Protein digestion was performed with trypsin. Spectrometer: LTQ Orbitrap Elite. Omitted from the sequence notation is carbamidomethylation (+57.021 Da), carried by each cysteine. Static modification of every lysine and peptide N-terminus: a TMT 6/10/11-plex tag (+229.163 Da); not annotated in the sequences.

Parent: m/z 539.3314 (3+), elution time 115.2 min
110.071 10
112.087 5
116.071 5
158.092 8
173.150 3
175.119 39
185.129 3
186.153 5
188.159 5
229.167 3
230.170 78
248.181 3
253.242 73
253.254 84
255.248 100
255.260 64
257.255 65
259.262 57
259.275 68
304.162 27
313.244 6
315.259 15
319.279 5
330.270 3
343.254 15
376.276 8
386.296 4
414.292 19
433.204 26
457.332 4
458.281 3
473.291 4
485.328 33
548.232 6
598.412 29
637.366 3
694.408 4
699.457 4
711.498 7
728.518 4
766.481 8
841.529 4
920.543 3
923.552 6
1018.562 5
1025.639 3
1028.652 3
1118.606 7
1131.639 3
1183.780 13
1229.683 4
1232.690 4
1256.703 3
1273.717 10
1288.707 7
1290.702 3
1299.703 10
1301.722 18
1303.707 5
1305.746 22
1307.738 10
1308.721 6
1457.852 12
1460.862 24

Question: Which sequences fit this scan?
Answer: {"LAALLKDEER": "99%"}

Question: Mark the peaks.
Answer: 112.09 (imm. R-NH3); 158.09 (y1-NH3); 175.12 (y1); 230.17 (cleaved tag); 304.16 (y2); 315.26 (a1); 343.25 (b1); 386.30 (a2); 414.29 (b2); 433.20 (y3); 457.33 (a3); 485.33 (b3); 548.23 (y4); 598.41 (b4); 637.37 (y9 2+); 699.46 (internal LLKD); 711.50 (b5); 1183.78 (b7); 1256.70 (y9-NH3)

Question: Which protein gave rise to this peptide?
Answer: Mitofusin (MGAL_10B085406, A0A8B6BT53), residues 496 to 505; the same sequence is also encoded elsewhere (other genes: 1).

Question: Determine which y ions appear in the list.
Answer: y1, y2, y3, y4 and y9.

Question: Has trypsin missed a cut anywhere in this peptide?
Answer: Count: 1. Location: after K6.